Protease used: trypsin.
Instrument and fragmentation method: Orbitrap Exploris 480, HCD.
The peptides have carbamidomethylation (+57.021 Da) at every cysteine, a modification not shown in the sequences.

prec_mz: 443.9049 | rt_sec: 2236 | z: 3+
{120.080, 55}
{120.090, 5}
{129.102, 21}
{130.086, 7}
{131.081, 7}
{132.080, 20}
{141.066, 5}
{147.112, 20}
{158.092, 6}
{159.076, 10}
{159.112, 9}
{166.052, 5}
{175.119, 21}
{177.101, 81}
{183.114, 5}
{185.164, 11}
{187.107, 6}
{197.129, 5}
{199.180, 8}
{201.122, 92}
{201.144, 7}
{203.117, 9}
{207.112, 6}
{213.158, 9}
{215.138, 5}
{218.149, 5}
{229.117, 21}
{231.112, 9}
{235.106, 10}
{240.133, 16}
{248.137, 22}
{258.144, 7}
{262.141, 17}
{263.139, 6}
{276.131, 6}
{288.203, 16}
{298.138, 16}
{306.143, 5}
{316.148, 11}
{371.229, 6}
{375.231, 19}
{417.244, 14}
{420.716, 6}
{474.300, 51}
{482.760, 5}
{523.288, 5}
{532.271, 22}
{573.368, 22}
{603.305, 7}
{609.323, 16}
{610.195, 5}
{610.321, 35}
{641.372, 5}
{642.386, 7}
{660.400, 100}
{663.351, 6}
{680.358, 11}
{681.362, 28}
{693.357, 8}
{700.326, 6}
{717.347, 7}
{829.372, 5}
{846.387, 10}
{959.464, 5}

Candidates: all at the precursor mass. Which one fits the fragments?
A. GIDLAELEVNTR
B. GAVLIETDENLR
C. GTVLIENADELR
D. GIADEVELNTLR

GTVLIENADELR, candidate C.

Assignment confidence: secure
Ions assigned: 131.081 -> a2, 141.066 -> b2-H2O, 158.092 -> y1-NH3, 159.076 -> b2, 175.119 -> y1, 240.133 -> b3-H2O, 258.144 -> b3, 288.203 -> y2, 371.229 -> b4, 417.244 -> y3, 532.271 -> y4, 603.305 -> y5, 700.326 -> y6-NH3, 717.347 -> y6, 829.372 -> y7-NH3, 846.387 -> y7, 959.464 -> y8